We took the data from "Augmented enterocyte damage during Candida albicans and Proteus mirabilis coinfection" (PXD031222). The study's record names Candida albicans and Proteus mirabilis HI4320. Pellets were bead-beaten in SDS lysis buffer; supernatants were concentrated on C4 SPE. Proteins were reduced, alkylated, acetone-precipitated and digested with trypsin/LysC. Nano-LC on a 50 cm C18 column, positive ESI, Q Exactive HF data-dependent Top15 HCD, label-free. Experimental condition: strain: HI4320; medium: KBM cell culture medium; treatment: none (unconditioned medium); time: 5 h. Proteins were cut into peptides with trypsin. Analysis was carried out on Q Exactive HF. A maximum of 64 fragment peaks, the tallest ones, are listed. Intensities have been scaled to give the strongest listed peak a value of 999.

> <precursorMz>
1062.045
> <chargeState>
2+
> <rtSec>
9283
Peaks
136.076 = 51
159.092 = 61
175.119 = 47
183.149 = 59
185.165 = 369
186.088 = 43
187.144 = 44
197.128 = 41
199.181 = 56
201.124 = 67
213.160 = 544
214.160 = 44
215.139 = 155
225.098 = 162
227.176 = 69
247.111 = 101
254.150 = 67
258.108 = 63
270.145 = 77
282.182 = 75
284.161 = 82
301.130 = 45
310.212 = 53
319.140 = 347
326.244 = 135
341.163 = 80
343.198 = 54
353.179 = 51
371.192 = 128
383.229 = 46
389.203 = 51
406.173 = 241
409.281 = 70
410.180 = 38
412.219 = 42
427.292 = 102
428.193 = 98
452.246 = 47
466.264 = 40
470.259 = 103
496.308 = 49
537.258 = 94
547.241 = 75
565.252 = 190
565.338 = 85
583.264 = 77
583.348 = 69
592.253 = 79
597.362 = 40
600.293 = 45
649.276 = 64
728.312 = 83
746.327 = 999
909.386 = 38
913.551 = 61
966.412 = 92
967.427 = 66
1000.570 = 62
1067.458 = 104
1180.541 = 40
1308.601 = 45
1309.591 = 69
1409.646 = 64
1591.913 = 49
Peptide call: VIITSSITGAITGYPGWSHY
Chance of being right: 99%
Mods: none; Explained intensity: 71%; Bonds covered: 14 of 19; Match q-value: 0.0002; Taxon: Proteus mirabilis; Observed mass: 2122.075 Da
Peak assignments:
- 136.076: Y immonium
- 159.092: W immonium
- 185.165: a2
- 187.144: int. IT-28
- 197.128: int. IT-18
- 199.181: int. II-28
- 201.124: int. SI
- 213.160: b2
- 215.139: int. IT
- 225.098: int. SH
- 227.176: int. II
- 301.130: y2-18
- 319.140: y2
- 326.244: b3
- 341.163: int. PGW
- 343.198: int. ITGA
- 389.203: int. ITSS
- 406.173: y3
- 409.281: b4-18
- 427.292: b4
- 428.193: int. PGWS
- 496.308: b5-18
- 565.252: int. PGWSH
- 583.348: b6-18
- 592.253: y4
- 649.276: y5
- 728.312: y6-18
- 746.327: y6
- 909.386: y7
- 966.412: y8
- 1067.458: y9
- 1180.541: y10
- 1308.601: y12
- 1409.646: y13